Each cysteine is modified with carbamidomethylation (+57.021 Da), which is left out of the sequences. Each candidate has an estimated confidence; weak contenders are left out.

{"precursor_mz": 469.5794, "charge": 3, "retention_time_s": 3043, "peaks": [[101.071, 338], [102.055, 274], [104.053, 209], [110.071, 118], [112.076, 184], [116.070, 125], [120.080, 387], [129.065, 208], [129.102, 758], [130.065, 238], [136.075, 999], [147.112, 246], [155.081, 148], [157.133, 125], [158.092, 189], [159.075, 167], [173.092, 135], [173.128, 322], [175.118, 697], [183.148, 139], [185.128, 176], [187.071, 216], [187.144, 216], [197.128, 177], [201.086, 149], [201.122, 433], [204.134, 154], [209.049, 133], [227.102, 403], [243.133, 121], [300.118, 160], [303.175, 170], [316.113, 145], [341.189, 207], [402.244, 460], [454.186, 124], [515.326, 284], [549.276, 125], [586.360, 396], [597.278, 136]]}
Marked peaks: imm Q (101.071), imm E (102.055), imm Y (136.075), y1-NH3 (158.092), y1 (175.118), a2 (187.144), b2-H2O (197.128), y2 (303.175), internal-DAE (316.113), y3 (402.244), y4 (515.326), y5 (586.360)
Leading candidate: LTDAEYQAIVQR
Chance of being right: 90%
Modifications: none
Molecular formula: C61H99N17O21
Precursor error: -2.7 ppm
Cleavages seen: 5 of 11
Protein: EVE domain-containing protein (NITMOv2_1337, A0A0K2G9Z4)
Residues: 134-145
Measured neutral mass: 1405.716 Da

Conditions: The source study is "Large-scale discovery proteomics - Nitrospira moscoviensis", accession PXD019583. Derived from Nitrospira moscoviensis. Proteins were cut into peptides with trypsin. What were the spectra measured on? Q Exactive.